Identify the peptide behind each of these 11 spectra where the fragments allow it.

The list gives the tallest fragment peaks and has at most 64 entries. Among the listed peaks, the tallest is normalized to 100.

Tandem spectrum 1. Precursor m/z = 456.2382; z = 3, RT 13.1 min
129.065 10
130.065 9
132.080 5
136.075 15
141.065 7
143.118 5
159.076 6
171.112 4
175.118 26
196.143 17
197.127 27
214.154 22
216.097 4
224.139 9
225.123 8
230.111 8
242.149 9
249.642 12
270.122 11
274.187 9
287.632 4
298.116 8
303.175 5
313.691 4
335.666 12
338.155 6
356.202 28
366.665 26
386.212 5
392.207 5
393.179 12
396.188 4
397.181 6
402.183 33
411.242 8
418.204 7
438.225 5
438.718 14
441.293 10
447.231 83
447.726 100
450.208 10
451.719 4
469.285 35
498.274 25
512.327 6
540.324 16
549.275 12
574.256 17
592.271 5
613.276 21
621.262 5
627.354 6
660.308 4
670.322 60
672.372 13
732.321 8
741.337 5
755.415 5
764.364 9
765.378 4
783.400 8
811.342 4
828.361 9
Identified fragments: no assignments
Assignment: unassigned

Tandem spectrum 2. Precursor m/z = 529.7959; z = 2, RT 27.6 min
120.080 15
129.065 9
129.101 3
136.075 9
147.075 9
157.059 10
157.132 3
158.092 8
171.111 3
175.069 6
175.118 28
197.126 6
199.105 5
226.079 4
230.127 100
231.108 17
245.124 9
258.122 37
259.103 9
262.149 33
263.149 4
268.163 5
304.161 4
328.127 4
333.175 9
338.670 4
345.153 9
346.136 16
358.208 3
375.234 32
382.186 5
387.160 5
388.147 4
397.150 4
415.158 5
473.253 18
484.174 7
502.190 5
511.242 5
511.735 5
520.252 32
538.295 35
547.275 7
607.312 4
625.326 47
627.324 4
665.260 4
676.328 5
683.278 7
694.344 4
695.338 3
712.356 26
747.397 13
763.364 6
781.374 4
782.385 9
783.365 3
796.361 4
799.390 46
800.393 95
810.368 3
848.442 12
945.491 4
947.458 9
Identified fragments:
175.118  y1 +R
304.161  y2 +E
547.275  y5 +TAA
747.397  y7 +SL
848.442  y8 +T
945.491  y9 +P
473.253  y9++
158.092  y1-NH3
Assignment: IPTSLTAAER, probability 0.90

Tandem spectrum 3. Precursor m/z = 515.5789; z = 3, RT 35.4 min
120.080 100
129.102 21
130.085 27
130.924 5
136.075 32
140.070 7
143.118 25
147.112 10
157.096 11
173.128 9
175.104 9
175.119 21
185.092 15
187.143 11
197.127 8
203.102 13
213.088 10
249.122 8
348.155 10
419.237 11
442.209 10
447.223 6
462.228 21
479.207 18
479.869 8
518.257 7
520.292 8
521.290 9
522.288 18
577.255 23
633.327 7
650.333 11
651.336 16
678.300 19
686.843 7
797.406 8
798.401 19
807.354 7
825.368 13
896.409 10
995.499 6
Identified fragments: no assignments
Assignment: no reliable match

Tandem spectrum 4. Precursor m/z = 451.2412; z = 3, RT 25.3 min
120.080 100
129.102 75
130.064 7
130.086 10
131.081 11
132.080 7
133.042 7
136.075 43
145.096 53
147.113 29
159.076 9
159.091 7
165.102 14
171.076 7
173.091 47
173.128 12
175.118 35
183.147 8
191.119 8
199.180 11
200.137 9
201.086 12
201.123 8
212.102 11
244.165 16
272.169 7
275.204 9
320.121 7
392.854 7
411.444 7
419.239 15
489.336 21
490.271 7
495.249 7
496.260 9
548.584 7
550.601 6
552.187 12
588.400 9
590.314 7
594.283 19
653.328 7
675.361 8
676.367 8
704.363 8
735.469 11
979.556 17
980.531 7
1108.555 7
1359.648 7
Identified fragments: no assignments
Assignment: no reliable match

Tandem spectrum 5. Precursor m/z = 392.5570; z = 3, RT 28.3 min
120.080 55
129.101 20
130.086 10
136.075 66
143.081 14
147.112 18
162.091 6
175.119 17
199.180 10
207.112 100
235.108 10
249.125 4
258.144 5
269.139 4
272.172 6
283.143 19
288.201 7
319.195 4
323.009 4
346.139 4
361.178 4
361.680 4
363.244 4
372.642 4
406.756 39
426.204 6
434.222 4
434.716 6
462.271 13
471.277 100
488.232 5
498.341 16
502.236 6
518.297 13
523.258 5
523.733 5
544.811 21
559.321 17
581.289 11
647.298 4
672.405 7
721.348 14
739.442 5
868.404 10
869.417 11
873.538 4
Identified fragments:
175.119  y1 +R
288.201  y2 +L
498.341  y4 +PL
363.244  y6++ +AR
406.756  y7++ +S
471.277  y8++ +E
544.811  y9++ +F
235.108  b2 +SF
462.271  y8-H2O++
346.139  b3-H2O
207.112  a2
120.080  imm(F)
Assignment: SFESARPLLR, probability 0.95

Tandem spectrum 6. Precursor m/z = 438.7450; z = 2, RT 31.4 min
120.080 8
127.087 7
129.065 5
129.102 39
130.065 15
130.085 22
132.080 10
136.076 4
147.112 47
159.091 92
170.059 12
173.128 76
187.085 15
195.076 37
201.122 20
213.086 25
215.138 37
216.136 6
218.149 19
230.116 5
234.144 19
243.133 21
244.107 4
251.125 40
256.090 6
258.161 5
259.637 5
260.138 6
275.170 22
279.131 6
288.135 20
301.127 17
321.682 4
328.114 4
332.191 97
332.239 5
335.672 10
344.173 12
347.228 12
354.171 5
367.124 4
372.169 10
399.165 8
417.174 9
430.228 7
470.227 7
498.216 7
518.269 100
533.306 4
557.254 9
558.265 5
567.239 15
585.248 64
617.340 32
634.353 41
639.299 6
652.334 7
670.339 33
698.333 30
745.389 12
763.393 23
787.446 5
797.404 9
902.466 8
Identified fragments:
147.112  y1 +K
234.144  y2 +S
347.228  y3 +I
533.306  y4 +W
634.353  y5 +T
763.393  y6 +E
243.133  b2 +LE
129.102  y1-H2O
130.085  y1-NH3
216.136  y2-H2O
745.389  y6-H2O
215.138  a2
430.228  prec-NH3++
399.165  internal-ETW-H2O
417.174  internal-ETW
159.091  imm(W)
Assignment: LETWISK, probability 0.98

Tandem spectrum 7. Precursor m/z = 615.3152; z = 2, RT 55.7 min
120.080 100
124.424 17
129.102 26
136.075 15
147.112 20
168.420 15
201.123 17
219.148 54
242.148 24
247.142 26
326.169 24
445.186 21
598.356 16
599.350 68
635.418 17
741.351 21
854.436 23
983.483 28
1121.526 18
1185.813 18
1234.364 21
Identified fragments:
147.112  y1 +K
741.351  y6
854.436  y7 +I
983.483  y8 +E
247.142  b2 +VF
129.102  y1-H2O
219.148  a2
120.080  imm(F)
Assignment: VFEIDANFFK, probability 0.90

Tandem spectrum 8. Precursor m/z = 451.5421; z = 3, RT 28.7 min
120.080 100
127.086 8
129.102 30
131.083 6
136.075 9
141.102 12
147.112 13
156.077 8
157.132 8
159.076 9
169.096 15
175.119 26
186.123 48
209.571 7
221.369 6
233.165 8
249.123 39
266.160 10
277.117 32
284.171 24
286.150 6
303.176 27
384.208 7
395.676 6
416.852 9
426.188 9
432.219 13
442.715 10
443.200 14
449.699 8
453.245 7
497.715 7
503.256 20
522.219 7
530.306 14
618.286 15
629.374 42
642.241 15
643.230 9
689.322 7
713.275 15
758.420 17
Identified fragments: no assignments
Assignment: unassigned

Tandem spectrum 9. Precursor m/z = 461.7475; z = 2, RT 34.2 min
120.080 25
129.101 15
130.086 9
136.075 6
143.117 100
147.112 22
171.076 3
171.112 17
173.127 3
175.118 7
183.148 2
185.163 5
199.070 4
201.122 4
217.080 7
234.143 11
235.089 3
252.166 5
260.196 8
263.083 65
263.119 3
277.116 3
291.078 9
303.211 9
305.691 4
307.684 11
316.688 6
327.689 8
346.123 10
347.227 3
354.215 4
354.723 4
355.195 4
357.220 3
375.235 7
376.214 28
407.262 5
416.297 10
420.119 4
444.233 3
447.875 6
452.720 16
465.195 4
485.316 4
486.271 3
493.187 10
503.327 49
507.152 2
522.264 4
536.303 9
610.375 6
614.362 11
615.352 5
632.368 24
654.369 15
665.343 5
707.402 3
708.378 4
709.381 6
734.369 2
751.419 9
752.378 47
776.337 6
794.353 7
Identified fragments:
147.112  y1 +K
260.196  y2 +I
407.262  y3 +F
536.303  y4 +E
665.343  y5 +E
752.378  y6 +S
171.112  b2 +GL
129.101  y1-H2O
130.086  y1-NH3
734.369  y6-H2O
143.117  a2
346.123  internal-SEE
493.187  internal-SEEF
120.080  imm(F)
Assignment: GLSEEFIK, probability 0.98

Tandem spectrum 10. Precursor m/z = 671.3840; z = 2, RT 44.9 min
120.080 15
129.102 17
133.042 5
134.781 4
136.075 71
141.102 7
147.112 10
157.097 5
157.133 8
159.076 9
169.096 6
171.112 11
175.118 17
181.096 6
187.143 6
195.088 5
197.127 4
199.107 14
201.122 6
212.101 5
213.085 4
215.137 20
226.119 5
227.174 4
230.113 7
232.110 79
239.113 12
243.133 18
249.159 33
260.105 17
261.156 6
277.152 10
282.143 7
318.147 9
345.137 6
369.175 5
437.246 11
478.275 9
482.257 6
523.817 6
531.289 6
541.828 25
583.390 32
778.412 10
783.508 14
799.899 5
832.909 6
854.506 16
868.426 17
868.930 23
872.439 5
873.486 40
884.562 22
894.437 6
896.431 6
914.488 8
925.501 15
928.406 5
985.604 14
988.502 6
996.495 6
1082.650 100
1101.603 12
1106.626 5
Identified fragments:
175.118  y1 +R
583.390  y5
783.508  y7 +SI
884.562  y8 +T
985.604  y9 +T
1082.650  y10 +P
541.828  y10++
260.105  b2 +C(+57.02)V
133.042  a1
232.110  a2
Assignment: C(+57.02)VPTTSIPLVVR, probability 0.90

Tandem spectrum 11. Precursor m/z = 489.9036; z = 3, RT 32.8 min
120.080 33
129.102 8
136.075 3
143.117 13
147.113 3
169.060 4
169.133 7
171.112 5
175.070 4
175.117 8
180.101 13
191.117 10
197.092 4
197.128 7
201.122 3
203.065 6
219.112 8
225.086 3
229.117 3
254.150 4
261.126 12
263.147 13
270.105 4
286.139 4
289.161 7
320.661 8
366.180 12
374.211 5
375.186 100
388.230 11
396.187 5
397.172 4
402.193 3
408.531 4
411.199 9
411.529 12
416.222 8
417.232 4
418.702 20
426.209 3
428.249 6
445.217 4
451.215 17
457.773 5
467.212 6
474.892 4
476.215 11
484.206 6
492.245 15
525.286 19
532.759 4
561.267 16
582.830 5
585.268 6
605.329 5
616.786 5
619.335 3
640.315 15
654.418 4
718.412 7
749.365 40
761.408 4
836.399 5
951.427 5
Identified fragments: no assignments
Assignment: none found

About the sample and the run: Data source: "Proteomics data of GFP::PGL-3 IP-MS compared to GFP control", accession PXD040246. Source organism: Caenorhabditis elegans. Recorded for this sample: material: embryos; treatment: heat stress (26 °C); extract: GFP-Trap immunoprecipitation. Digestion enzyme: trypsin. MS instrument: Orbitrap Exploris 480 | fragmentation: HCD.